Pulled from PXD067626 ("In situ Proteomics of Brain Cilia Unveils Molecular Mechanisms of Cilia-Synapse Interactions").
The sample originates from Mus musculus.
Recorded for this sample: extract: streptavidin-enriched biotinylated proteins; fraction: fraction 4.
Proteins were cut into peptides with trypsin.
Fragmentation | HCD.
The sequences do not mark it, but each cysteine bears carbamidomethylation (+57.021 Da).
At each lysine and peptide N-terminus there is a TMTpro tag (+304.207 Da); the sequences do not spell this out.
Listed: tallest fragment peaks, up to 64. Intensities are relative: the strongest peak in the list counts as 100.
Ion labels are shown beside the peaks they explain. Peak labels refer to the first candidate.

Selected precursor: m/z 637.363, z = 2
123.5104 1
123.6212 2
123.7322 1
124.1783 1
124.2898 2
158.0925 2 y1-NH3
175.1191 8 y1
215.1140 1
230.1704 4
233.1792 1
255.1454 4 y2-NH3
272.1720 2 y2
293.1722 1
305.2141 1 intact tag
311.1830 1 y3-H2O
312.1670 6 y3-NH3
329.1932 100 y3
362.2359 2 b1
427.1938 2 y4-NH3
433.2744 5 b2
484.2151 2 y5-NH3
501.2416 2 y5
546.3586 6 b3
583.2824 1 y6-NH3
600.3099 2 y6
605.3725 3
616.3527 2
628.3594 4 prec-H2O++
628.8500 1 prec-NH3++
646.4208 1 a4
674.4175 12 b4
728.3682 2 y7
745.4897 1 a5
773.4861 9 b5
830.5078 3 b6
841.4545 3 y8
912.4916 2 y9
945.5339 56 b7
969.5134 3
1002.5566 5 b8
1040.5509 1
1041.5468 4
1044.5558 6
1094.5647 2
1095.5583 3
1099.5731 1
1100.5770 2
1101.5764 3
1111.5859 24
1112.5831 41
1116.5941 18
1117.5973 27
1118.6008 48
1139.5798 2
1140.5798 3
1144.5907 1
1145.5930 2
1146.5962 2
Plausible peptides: {"GALQVGDGPR": "99%"}
Chemical formula: C48[13C]7H93N15[15N]2O17
Monoisotopic mass: 1272.7111 Da
Intensity explained: 54%
Cleavages seen: 9 of 9
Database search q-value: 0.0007
Neutral mass: 1272.711 Da
Order not fixed by the main ion series: none